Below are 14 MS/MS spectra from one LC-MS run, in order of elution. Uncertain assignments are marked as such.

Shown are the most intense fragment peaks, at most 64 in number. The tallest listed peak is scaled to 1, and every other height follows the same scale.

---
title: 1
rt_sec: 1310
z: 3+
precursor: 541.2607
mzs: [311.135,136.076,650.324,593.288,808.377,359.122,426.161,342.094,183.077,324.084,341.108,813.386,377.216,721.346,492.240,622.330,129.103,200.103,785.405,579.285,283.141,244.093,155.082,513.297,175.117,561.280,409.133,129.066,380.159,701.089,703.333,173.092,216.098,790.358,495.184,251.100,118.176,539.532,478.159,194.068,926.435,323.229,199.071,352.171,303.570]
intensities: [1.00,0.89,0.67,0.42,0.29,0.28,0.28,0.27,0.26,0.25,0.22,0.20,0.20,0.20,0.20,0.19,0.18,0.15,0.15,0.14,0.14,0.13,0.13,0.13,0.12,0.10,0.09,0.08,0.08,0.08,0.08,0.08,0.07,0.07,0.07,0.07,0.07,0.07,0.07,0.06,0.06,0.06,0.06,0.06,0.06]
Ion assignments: [(175.117, "y1"), (377.216, "y3"), (492.240, "y4"), (593.288, "y5"), (721.346, "y6"), (808.377, "y7"), (579.285, "b5"), (650.324, "b6"), (813.386, "b7"), (703.333, "y6-H2O"), (352.171, "y6-H2O^2+"), (561.280, "b5-H2O"), (622.330, "a6"), (155.082, "internal-TA-H2O"), (173.092, "internal-TA"), (216.098, "internal-SQ"), (136.076, "immonium Y")]
What it could be: {"RSFSTAYSQTDTTR at M+1": 0.99}
Modified residues: none
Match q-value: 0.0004
Source protein: Acyl-CoA dehydrogenase family member 11 (ACAD11, Q0P5G8)
Residues: 358-371
Organism: Bos taurus
Residues whose order the peaks leave open: R1-T5

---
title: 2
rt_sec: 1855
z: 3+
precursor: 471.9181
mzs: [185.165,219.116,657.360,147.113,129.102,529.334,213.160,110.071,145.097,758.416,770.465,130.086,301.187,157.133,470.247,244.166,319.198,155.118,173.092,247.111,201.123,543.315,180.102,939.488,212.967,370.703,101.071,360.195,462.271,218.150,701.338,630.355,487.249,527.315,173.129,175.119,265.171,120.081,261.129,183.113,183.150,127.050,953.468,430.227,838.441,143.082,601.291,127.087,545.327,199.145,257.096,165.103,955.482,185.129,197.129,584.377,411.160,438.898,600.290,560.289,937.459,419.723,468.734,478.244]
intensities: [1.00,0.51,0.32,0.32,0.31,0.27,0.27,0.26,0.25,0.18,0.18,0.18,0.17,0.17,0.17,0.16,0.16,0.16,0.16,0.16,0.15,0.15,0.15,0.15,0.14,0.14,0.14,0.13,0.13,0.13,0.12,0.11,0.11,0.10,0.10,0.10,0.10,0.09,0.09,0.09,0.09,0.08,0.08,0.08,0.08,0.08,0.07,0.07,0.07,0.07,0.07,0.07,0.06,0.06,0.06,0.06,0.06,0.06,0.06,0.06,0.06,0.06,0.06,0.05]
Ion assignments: no assignments
What it could be: no reliable match

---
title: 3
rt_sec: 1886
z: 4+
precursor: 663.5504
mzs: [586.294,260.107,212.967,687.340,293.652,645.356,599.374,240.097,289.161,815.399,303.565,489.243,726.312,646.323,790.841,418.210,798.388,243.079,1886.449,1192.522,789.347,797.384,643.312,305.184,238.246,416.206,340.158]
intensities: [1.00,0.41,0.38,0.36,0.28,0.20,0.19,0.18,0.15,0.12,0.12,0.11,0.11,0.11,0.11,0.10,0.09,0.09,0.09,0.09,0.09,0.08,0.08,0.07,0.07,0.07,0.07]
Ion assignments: [(289.161, "y2"), (418.210, "y3"), (489.243, "y4"), (586.294, "y5"), (293.652, "y5^2+"), (687.340, "y6"), (815.399, "y7"), (260.107, "b2"), (726.312, "b12^2+"), (797.384, "y7-H2O"), (798.388, "y7-NH3"), (243.079, "b2-NH3")]
What it could be: {"MQVDQEEPHVEEQQQQTPAENR at M+1": 0.85}
Modified residues: none
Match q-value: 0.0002
Source protein: Heat shock 70 kDa protein 4 (HSPA4, E1BBY7)
Residues: 522-543
Organism: Bos taurus
Residues whose order the peaks leave open: M1-Q2, V3-E12, N21-R22

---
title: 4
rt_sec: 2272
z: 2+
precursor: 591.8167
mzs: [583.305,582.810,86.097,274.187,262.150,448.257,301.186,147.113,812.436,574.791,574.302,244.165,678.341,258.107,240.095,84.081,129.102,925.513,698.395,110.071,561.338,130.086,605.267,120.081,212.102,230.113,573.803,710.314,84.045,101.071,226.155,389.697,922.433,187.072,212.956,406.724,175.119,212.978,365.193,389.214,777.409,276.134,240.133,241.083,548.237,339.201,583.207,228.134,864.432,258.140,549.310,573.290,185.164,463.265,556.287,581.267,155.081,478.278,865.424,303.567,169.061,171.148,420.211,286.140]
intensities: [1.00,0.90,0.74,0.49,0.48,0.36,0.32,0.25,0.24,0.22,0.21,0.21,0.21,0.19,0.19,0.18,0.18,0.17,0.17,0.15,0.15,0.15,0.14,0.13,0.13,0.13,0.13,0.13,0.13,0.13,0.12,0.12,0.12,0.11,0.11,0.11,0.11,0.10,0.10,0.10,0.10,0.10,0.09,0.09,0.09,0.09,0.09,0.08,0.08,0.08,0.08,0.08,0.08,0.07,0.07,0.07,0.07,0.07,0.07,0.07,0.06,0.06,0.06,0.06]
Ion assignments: [(147.113, "y1"), (244.165, "y2"), (301.186, "y3"), (448.257, "y4"), (561.338, "y5"), (698.395, "y6"), (812.436, "y7"), (406.724, "y7^2+"), (463.265, "y8^2+"), (258.107, "b2"), (129.102, "y1-H2O"), (130.086, "y1-NH3"), (226.155, "y2-H2O"), (240.095, "b2-H2O"), (241.083, "b2-NH3"), (605.267, "b5-NH3"), (864.432, "b7-H2O"), (865.424, "b7-NH3"), (922.433, "b8-NH3"), (101.071, "a1"), (230.113, "a2"), (582.810, "p-H2O^2+"), (583.305, "p-NH3^2+"), (155.081, "internal-GP"), (228.134, "internal-IN"), (365.193, "internal-INH"), (478.278, "internal-INHL"), (84.045, "immonium E-H2O"), (84.081, "immonium K-NH3"), (86.097, "immonium L/I"), (110.071, "immonium H"), (120.081, "immonium F")]
What it could be: {"QEINHLFGPK": 0.99}
Modified residues: none
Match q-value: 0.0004
Source protein: Aspartoacylase (ASPA, P46446)
Residues: 94-103
Organism: Bos taurus
Specificity: one end was not made by the enzyme
Residues whose order the peaks leave open: Q1-E2

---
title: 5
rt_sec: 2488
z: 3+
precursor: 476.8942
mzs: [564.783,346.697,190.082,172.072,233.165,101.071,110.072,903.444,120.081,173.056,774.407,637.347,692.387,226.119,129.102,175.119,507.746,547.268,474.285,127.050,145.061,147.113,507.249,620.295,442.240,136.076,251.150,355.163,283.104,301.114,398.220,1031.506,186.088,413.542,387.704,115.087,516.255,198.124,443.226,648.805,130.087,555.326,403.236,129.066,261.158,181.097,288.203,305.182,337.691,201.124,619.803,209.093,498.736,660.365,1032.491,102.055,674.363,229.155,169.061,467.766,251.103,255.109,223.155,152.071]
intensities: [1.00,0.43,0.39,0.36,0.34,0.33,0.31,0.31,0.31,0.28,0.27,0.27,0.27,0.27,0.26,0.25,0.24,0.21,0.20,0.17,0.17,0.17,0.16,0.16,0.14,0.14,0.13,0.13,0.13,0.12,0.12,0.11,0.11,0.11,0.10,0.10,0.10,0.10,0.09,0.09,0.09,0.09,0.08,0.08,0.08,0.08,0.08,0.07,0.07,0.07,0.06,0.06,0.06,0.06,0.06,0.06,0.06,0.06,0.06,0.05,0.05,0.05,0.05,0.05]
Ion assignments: [(175.119, "y1"), (288.203, "y2"), (474.285, "y3"), (637.347, "y4"), (774.407, "y5"), (387.704, "y5^2+"), (903.444, "y6"), (1031.506, "y7"), (516.255, "y7^2+"), (564.783, "y8^2+"), (173.056, "b2"), (301.114, "b3"), (443.226, "y6-H2O^2+"), (507.249, "y7-H2O^2+"), (507.746, "y7-NH3^2+"), (619.803, "y9-H2O^2+"), (620.295, "y9-NH3^2+"), (648.805, "y10-NH3^2+"), (283.104, "b3-H2O"), (145.061, "a2"), (186.088, "internal-GQ"), (198.124, "internal-QP-CO"), (226.119, "internal-QP"), (355.163, "internal-PQE"), (101.071, "immonium Q"), (102.055, "immonium E"), (110.072, "immonium H"), (136.076, "immonium Y")]
What it could be: {"N(deam)GQPQEHYWLR": 0.95}
Modified residues: deamidation on N1
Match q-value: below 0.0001
Source protein: Aminopeptidase N (ANPEP, P79098)
Residues: 591-601
Organism: Bos taurus
Residues whose order the peaks leave open: N1-G2

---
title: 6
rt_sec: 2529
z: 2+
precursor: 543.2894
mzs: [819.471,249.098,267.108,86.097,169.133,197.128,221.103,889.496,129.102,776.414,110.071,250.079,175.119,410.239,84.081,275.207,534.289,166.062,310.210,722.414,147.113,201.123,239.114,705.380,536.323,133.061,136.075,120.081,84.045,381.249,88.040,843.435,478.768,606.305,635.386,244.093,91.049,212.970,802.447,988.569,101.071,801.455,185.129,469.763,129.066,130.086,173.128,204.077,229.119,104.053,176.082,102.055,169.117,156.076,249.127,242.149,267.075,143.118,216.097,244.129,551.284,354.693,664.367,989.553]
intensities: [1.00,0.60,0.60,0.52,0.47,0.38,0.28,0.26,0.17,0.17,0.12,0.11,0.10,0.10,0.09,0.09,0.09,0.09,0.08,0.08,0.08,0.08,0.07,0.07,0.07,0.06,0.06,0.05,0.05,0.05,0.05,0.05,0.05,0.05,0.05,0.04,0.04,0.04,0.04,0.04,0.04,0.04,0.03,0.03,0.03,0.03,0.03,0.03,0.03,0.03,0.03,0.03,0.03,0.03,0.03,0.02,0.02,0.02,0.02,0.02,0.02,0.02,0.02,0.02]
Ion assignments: [(175.119, "y1"), (536.323, "y4"), (635.386, "y5"), (722.414, "y6"), (819.471, "y7"), (410.239, "y7^2+"), (478.768, "y8^2+"), (267.108, "b2"), (801.455, "y7-H2O"), (802.447, "y7-NH3"), (469.763, "y8-H2O^2+"), (249.098, "b2-H2O"), (102.055, "a1"), (239.114, "a2"), (534.289, "p-H2O^2+"), (173.128, "internal-VT-CO"), (201.123, "internal-VT"), (84.045, "immonium E-H2O"), (86.097, "immonium L/I"), (110.071, "immonium H"), (120.081, "immonium F")]
What it could be: {"EHPSVTLFR": 0.99}
Modified residues: none
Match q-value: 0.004
Source protein: N-acyl-aliphatic-L-amino acid amidohydrolase (ACY1, F6REA4)
Residues: 9-17
Organism: Bos taurus
Specificity: one end was not made by the enzyme
Residues whose order the peaks leave open: T6-F8

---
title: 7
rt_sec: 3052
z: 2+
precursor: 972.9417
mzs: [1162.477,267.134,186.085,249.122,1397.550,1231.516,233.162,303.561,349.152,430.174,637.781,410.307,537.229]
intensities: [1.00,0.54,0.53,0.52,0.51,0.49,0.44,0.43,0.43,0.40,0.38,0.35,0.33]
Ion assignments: [(267.134, "y2"), (186.085, "b2"), (349.152, "b3"), (1162.477, "b12"), (249.122, "y2-H2O"), (537.229, "b11-H2O^2+"), (1231.516, "b13-H2O")]
What it could be: {"GQYVHMGSSGSASTQSLFT": 0.60}

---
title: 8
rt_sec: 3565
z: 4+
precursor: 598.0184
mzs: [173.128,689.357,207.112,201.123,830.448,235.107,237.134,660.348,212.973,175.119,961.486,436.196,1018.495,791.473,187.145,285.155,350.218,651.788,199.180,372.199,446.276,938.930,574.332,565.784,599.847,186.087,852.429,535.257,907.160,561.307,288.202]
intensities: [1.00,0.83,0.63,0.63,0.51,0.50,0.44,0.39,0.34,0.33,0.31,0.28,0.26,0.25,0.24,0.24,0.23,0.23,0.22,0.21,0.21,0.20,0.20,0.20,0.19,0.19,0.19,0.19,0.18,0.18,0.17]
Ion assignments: [(446.276, "y3"), (561.307, "y4"), (689.357, "y6"), (852.429, "y7"), (237.134, "b2"), (350.218, "b3"), (651.788, "b10-H2O^2+")]
What it could be: {"VHIM(ox)WPNDHC(pam)SEYGADWLK at M+1": 0.70, "VHIMW(ox)PNDHC(pam)SEYGADWLK at M+1": 0.10}
The doubt is over which residue is modified.

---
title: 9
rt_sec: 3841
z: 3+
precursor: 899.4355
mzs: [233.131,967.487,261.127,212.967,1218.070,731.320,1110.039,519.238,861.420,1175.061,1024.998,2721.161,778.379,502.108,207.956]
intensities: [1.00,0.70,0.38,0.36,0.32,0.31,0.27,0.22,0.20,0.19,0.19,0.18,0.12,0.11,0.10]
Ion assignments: [(519.238, "y5"), (731.320, "y7"), (967.487, "y18^2+"), (1024.998, "y19^2+"), (1110.039, "y21^2+"), (1218.070, "y23^2+"), (261.127, "b2"), (233.131, "a2")]
What it could be: {"M(ox)ISEGLDPDLLERPDAPVPDGEGEK at M+1": 0.90}
Modified residues: oxidation on M1
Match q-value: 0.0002
Source protein: WASH complex subunit 3 (WASHC3, Q05B58)
Residues: 156-180
Organism: Bos taurus
Residues whose order the peaks leave open: M1-I2, S3-E4, G5-L6, P8-V18, P19-D20, G21-K25

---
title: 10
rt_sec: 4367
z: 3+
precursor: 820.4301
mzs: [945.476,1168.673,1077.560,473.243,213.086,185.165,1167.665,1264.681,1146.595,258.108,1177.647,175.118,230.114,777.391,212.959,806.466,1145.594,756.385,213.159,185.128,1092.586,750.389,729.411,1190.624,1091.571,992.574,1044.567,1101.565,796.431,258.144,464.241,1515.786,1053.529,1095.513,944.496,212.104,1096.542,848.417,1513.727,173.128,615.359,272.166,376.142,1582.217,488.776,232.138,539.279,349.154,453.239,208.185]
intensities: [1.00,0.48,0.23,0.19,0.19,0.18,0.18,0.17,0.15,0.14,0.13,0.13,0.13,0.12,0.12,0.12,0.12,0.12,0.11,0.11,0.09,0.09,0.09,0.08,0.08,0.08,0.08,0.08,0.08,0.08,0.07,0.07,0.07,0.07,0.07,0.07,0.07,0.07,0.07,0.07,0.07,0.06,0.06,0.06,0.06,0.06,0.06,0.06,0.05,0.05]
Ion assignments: [(175.118, "y1"), (232.138, "y2"), (777.391, "y7"), (848.417, "y8"), (945.476, "y9"), (473.243, "y9^2+"), (1145.594, "y11"), (1044.567, "y20^2+"), (258.108, "b2"), (464.241, "y9-H2O^2+"), (1092.586, "y21-NH3^2+"), (1096.542, "b10-NH3"), (230.114, "a2"), (1146.595, "y11 M+1")]
What it could be: {"QEIEVTLGKDTVSLPATEMALGR at M+1": 0.85}
Modified residues: none
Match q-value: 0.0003
Source protein: Microtubule-associated protein 4 (MAP4, P36225)
Residues: 471-493
Organism: Bos taurus
Residues whose order the peaks leave open: Q1-E2, E4-V12, S13-L14, T17-L21

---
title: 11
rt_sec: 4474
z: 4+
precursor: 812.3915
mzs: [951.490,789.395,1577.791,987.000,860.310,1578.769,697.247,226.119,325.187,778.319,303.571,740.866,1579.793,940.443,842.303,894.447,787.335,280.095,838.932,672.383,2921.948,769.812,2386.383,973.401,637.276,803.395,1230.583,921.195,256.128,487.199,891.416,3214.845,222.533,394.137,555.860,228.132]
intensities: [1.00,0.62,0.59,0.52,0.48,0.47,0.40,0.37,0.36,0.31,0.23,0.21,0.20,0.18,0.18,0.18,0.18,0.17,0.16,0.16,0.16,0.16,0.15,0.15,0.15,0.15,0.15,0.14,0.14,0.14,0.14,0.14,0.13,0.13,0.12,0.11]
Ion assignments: [(803.395, "y6"), (1230.583, "y10"), (740.866, "y12^2+"), (1577.791, "y13"), (789.395, "y13^2+"), (838.932, "y14^2+"), (951.490, "y16^2+"), (987.000, "y17^2+"), (697.247, "b6"), (860.310, "b7"), (973.401, "b8"), (894.447, "y15-NH3^2+"), (842.303, "b7-H2O"), (226.119, "internal-PQ"), (228.132, "internal-QV"), (325.187, "internal-PQV"), (672.383, "internal-PQVPHL")]
What it could be: {"AM(ox)DDTFYLSNVAPQVPHLNQNAWNNLEK at M+1": 0.90}
Modified residues: oxidation on M2
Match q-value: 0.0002
Source protein: Endonuclease G, mitochondrial (ENDOG, P38447)
Residues: 156-183
Organism: Bos taurus
Residues whose order the peaks leave open: A1-F6, S9-V11, P13-Q14, H17-L18, N19-A22, W23-K28

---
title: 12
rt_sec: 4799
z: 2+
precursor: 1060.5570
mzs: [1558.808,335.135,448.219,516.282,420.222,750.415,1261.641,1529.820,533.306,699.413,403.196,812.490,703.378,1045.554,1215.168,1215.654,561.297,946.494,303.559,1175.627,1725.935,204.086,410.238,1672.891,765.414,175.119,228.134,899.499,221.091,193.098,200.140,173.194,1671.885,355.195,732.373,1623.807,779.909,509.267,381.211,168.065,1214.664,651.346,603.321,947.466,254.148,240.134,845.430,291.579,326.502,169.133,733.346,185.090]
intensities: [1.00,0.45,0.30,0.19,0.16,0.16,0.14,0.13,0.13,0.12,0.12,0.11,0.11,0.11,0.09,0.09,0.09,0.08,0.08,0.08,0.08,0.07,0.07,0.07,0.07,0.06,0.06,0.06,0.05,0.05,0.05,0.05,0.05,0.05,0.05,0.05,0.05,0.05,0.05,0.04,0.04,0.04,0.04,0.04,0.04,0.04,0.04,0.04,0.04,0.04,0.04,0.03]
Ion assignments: [(175.119, "y1"), (603.321, "y5"), (732.373, "y6"), (946.494, "y8"), (1045.554, "y9"), (1261.641, "y11"), (1558.808, "y14"), (779.909, "y14^2+"), (1671.885, "y15"), (221.091, "b2"), (335.135, "b3"), (448.219, "b4"), (561.297, "b5"), (193.098, "a2"), (420.222, "a4"), (533.306, "a5"), (185.090, "internal-PS"), (200.140, "internal-NL-CO"), (228.134, "internal-NL"), (1672.891, "y15 M+1")]
What it could be: {"GYNLLPSITDVTLENNLSR at M+1": 0.99}
Modified residues: none
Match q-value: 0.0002
Source protein: Huntingtin (HTT, E1B8E7)
Residues: 977-995
Organism: Bos taurus
Residues whose order the peaks leave open: G1-Y2, P6-I8, T9-D10, T12-L13, N15-S18

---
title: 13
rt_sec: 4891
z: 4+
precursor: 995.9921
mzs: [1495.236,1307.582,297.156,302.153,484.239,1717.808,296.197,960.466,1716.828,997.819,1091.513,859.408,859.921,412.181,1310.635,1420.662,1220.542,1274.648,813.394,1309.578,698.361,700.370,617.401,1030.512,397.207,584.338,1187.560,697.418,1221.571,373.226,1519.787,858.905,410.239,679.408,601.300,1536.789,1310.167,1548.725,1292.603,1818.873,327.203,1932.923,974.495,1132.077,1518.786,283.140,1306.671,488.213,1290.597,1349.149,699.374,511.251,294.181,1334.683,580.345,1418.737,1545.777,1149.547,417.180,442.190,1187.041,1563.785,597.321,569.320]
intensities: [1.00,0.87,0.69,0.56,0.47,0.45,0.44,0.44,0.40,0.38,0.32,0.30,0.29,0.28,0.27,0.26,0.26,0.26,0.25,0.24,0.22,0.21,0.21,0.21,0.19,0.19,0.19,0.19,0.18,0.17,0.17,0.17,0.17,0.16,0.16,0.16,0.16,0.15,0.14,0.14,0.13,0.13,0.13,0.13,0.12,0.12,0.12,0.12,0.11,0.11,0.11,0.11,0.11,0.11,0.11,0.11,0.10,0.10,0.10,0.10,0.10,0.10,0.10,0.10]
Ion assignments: [(397.207, "y3"), (484.239, "y4"), (597.321, "y5"), (698.361, "y6"), (813.394, "y7"), (960.466, "y8"), (1091.513, "y9"), (1220.542, "y10"), (1307.582, "y11"), (1420.662, "y12"), (1548.725, "y13"), (1716.828, "y15"), (858.905, "y15^2+"), (1221.571, "y22^2+"), (997.819, "y27^3+"), (302.153, "b3"), (700.370, "b7"), (1536.789, "b15"), (974.495, "b19^2+"), (1518.786, "b15-H2O"), (283.140, "internal-PAN"), (297.156, "internal-PAQ"), (410.239, "internal-PAQI"), (412.181, "internal-PANE"), (417.180, "internal-MAVD"), (511.251, "internal-PANEV"), (859.408, "y15^2+ M+1"), (1519.787, "b15-H2O M+1")]
What it could be: {"VMAVDALVTSHPLTTPANEVNTPAQISEMFDTISYSK at M+3": 0.70, "VMAVDALVTSHPLTTPANEVN(deam)TPAQISEMFDTISYSK at M+2": 0.15}
Either deamidation, or the instrument picked a heavier isotope.
Source protein: Aminopeptidase N (ANPEP, P79098)
Residues: 440-476
Organism: Bos taurus

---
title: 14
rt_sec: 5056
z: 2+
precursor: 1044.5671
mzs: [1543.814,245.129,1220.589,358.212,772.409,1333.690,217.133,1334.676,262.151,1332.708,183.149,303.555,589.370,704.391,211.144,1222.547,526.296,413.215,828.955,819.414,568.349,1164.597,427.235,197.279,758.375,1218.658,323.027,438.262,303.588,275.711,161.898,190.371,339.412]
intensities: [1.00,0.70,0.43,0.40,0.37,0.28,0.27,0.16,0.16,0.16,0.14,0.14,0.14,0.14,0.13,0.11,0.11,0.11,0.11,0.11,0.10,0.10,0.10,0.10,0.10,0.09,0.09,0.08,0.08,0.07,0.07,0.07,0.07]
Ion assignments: [(262.151, "y2"), (589.370, "y5"), (704.391, "y6"), (819.414, "y7"), (1220.589, "y11"), (1333.690, "y12"), (1543.814, "y14"), (772.409, "y14^2+"), (828.955, "y15^2+"), (245.129, "y2-NH3"), (358.212, "y3-NH3"), (413.215, "b4-H2O"), (526.296, "b5-H2O"), (183.149, "internal-LP-CO"), (211.144, "internal-LP"), (568.349, "internal-PFLPL")]
What it could be: {"SVPFLPLLGGC(pam)IDDTILSR at M+1": 0.90}
Modified residues: propionamide on C11
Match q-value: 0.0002
Source protein: Large ribosomal subunit protein uL10m (MRPL10, Q3MHY7)
Residues: 170-188
Organism: Bos taurus
Residues whose order the peaks leave open: S1-F4, P6-L7, G9-I12, T15-L17, S18-R19

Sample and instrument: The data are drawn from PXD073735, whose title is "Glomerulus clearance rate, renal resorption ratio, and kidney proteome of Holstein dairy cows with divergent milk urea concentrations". The sample comes from Bos taurus. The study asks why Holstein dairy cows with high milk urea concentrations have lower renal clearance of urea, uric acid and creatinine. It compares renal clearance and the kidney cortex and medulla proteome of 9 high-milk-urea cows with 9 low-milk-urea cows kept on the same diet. The sample: strain: German Holstein; material: kidney cortex and medulla; medium: total mixed ration, 15% crude protein. Proteins were cut into peptides with trypsin. Acquired on Q Exactive HF.